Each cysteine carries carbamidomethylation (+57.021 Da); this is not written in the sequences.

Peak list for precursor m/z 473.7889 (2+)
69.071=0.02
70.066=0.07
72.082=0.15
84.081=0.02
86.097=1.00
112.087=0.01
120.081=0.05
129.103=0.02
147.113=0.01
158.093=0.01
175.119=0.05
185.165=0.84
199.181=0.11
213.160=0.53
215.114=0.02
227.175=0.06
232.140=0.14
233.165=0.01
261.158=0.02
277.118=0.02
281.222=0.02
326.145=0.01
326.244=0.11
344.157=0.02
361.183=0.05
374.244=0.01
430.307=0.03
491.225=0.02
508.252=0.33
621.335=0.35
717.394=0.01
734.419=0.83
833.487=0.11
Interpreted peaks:
y1+ +R 175.119
y2+ +G 232.140
y3+ +E 361.183
y4+ +F 508.252
y5+ +L 621.335
y6+ +L 734.419
y7+ +V 833.487
b2+ +IV 213.160
b3+ +L 326.244
y1-NH3+ 158.093
y2-NH3+ 215.114
y3-NH3+ 344.157
y4-NH3+ 491.225
y6-NH3+ 717.394
a2+ 185.165
int(LL-CO) 199.181
int(LL) 227.175
int(LF-CO) 233.165
int(LF) 261.158
int(FE) 277.118
int(LLF) 374.244
Imm-V 72.082
Imm-L/I 86.097
Imm-R-NH3 112.087
Imm-F 120.081
Assignment: IVLLFEGR
Match probability: 99%
PTMs: none | Formula: C45H75N11O11 | Theoretical neutral mass: 945.5648 Da | Precursor error: -1.6 ppm | Bond coverage: 7 of 7 | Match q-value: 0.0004 | Protein: ADP/GDP-polyphosphate phosphotransferase (ppk2, A0ABX6ELM4) | Residues: 98-105 | Observed mass: 945.563 Da

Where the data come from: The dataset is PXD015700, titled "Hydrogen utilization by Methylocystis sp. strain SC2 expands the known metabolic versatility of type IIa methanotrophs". Species of origin: Methylocystis hydrogenophila. Conditions of this sample: strain: SC2; material: cells. The digesting enzyme was trypsin. Instrument | Q Exactive.